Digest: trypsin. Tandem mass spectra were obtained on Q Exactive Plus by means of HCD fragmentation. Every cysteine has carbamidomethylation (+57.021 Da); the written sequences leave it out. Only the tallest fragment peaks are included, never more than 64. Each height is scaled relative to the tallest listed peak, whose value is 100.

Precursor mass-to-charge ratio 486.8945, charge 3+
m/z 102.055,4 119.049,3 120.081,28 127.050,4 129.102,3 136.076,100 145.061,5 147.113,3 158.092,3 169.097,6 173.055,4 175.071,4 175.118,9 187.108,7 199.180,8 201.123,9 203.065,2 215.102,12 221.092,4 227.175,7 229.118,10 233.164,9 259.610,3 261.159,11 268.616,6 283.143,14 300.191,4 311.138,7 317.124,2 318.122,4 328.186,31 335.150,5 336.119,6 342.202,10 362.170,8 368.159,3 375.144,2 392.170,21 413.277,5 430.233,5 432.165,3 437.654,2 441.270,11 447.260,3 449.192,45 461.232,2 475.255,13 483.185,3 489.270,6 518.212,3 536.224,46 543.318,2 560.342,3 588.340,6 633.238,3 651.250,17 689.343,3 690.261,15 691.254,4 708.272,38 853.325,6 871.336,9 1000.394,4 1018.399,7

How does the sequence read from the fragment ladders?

The precursor, m/z 486.8945 with charge state 3+, has neutral mass 1457.662 Da.

y series | from C-terminus | start H2O + H+ (19.018):
y1 175.118: +156.100 = R
y2 335.150: +160.032 = C(+57.02)
y3 392.170: +57.020 = G
y4 449.192: +57.022 = G
y5 536.224: +87.032 = S
y6 651.250: +115.026 = D
y7 708.272: +57.022 = G
y8 871.336: +163.064 = Y
y9 1018.399: +147.063 = F
Going from the last y ion to the whole peptide (MH+): 440.27 = an unresolved gap

b ladder (N-terminus first), start = proton (1.007):
b2 215.102: +214.095 = a gap that could be D + V
b3 328.186: +113.084 = L/I
b4 441.270: +113.084 = L/I
b5 588.340: +147.070 = F

Result: [214.095 Da]LLFYGDSGGCR, incomplete where a mass is shown. I and L are not distinguished.

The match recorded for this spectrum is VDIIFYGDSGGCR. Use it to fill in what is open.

- VD: calculated 214.095, observed 214.095
Its calculated mass is 1457.661 Da, and the precursor gives 1457.662.

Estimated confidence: 0.99
Peak assignments: 175.12 [y1]; 335.15 [y2]; 392.17 [y3]; 449.19 [y4]; 536.22 [y5]; 268.62 [y5++]; 651.25 [y6]; 708.27 [y7]; 871.34 [y8]; 1018.40 [y9]; 215.10 [b2]; 328.19 [b3]; 441.27 [b4]; 588.34 [b5]; 158.09 [y1-NH3]; 318.12 [y2-NH3]; 375.14 [y3-NH3]; 432.17 [y4-NH3]; 518.21 [y5-H2O]; 259.61 [y5-H2O++]; 633.24 [y6-H2O]; 317.12 [y6-H2O++]; 690.26 [y7-H2O]; 853.33 [y8-H2O]; 1000.39 [y9-H2O]; 187.11 [a2]; 300.19 [a3]; 413.28 [a4]; 560.34 [a5]; 127.05 [internal SG-H2O]; 145.06 [internal SG]; 173.06 [internal GD]; 175.07 [internal DS-CO]; 199.18 [internal II-CO]; 201.12 [internal DI-CO]; 203.07 [internal DS]; 221.09 [internal YG]; 227.18 [internal II]; 229.12 [internal DI]; 233.16 [internal IF-CO]; 261.16 [internal IF]; 283.14 [internal FY-CO]; 311.14 [internal FY]; 336.12 [internal YGD]; 342.20 [internal DII]; 368.16 [internal FYG]; 483.19 [internal FYGD]; 489.27 [internal DIIF]; 120.08 [imm. F]; 136.08 [imm. Y]